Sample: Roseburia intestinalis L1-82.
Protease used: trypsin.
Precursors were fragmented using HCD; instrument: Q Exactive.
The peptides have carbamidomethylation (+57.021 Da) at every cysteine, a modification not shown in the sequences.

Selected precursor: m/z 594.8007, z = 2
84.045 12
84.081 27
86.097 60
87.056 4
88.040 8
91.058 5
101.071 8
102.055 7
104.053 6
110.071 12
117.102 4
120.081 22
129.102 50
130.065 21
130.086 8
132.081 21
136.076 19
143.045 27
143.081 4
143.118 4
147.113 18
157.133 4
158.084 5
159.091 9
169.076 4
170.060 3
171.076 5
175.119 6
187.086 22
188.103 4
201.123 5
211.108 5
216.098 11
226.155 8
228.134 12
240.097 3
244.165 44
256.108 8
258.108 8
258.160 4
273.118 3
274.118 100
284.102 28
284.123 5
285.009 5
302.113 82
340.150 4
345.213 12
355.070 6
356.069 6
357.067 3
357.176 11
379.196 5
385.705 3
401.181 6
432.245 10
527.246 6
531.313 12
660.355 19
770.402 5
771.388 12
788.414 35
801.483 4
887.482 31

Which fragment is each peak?
147.113 is y1 +K | 244.165 is y2 +P | 345.213 is y3 +T | 432.245 is y4 +S | 531.313 is y5 +V | 660.355 is y6 +E | 788.414 is y7 +Q | 887.482 is y8 +V | 302.113 is b2 +DW | 401.181 is b3 +V | 129.102 is y1-18 | 130.086 is y1-17 | 226.155 is y2-18 | 770.402 is y7-18 | 771.388 is y7-17 | 385.705 is y7-18(2+) | 284.102 is b2-18 | 88.040 is a1 | 274.118 is a2 | 228.134 is int(VQ) | 240.097 is int(QE-18) | 258.108 is int(QE) | 357.176 is int(VQE) | 84.045 is imm. E-18 | 84.081 is imm. K-17 | 101.071 is imm. Q | 102.055 is imm. E | 159.091 is imm. W

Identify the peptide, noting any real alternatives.
DWVQEVSTPK
Match probability: 0.99
Close rivals: nothing close

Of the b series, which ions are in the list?
b2 and b3.

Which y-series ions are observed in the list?
y1, y2, y3, y4, y5, y6, y7 and y8.